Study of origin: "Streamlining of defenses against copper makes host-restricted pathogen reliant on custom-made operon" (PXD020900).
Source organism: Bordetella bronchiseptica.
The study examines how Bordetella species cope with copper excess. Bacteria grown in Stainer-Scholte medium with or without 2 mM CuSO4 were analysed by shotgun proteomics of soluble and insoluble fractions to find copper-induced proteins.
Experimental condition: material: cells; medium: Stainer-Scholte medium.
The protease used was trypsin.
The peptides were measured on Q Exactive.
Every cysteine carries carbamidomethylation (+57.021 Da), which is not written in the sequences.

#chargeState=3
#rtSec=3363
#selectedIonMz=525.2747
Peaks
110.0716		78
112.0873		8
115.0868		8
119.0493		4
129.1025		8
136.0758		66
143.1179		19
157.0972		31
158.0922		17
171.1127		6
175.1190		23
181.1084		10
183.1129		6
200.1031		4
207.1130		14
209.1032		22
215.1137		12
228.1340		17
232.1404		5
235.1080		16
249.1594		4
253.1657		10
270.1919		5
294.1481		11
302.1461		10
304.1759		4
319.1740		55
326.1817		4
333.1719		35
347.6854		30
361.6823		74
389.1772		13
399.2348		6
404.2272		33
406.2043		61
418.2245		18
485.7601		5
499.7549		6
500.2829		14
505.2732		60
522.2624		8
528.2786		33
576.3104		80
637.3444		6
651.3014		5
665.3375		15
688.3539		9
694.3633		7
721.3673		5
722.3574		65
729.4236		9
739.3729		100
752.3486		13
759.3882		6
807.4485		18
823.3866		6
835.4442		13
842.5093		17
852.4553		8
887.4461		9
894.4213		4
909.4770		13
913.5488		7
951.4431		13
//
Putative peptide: LREEHGIYAVSSGR (very high)
Precursor error: +0.9 ppm; Explained intensity: 76%; Cleavages seen: 12 of 13; Protein match: Aminotransferase (L490_2057, A0ABR4R9V7); Position in protein: 364-377; Protein's organism: Bordetella bronchiseptica; Measured neutral mass: 1572.802 Da
What each peak is: {"y7": 739.3729, "y6": 576.3104, "immonium H": 110.0716, "b6(2+)": 361.6823, "immonium Y": 136.0758, "b6": 722.3574, "y4": 406.2043, "y5": 505.2732, "y3": 319.1740, "b5(2+)": 333.1719, "b4": 528.2786, "y1": 175.1190, "internal GI-CO": 143.1179, "b7(2+)": 418.2245, "a7": 807.4485, "y1-NH3": 158.0922, "internal YA": 235.1080, "b5": 665.3375, "internal YA-CO": 207.1130, "a4": 500.2829, "b7": 835.4442, "y4-NH3": 389.1772, "y9": 909.4770, "y2-NH3": 215.1137, "b2-NH3": 253.1657, "y3-NH3": 302.1461, "y8": 852.4553, "immonium R-NH3": 112.0873, "a6": 694.3633, "internal GI": 171.1127, "b8(2+)": 499.7549, "a5": 637.3444, "b3": 399.2348, "y7-H2O": 721.3673, "y2": 232.1404, "b2": 270.1919}
Probable second peptide in the scan: VGAATEVEM(+15.99)K (2+, m/z 525.76): b2 157.0972, b3 228.1340, y2 294.1481, y4 522.2624, y5 651.3014, y6 752.3486, y7 823.3866, y8 894.4213, y9 951.4431